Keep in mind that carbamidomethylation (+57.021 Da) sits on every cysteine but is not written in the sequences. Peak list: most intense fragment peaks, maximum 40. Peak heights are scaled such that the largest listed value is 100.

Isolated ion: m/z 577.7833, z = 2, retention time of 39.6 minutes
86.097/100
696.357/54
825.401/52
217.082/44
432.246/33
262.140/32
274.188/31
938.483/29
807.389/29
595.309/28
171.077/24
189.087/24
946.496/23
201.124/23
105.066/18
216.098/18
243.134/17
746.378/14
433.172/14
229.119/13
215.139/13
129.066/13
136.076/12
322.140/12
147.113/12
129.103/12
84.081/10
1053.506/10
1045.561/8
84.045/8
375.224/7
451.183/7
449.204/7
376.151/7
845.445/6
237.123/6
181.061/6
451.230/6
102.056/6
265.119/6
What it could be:
1. TDIETYGIDK | 99%
Mods: none
Calculated mass: 1153.5503 Da
Mass error: +1.5 ppm
Matched intensity: 76%
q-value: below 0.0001
From protein: Isoleucine--tRNA ligase (ileS, A0AAE6ITW3)
Protein positions: 106-115
Order taken from the database: none
Peak annotations: 147.113 y1 | 262.140 y2 | 375.224 y3 | 432.246 y4 | 595.309 y5 | 696.357 y6 | 825.401 y7 | 938.483 y8 | 1053.506 y9 | 217.082 b2 | 129.103 y1-H2O | 807.389 y7-H2O | 189.087 a2 | 201.124 internal DI-CO | 215.139 internal IE-CO | 229.119 internal DI | 237.123 internal TY-CO | 243.134 internal IE | 265.119 internal TY | 322.140 internal TYG | 449.204 internal YGID | 451.183 internal ETYG | 84.045 imm E-H2O | 84.081 imm K-NH3 | 86.097 imm L/I | 102.056 imm E | 136.076 imm Y
Probable co-eluting peptide: SQVELEVTVNKDDVR (3+, m/z 577.64): 216.098 b2 | 274.188 y2 | 746.378 y6 | 845.445 y7 | 946.496 y8 | 1045.561 y9

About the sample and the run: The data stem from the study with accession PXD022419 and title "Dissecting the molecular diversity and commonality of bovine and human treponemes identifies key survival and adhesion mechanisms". Sample details: organism: Treponema phagedenis; material: cell pellet. Proteolytic enzyme: trypsin. Data were collected on Q Exactive.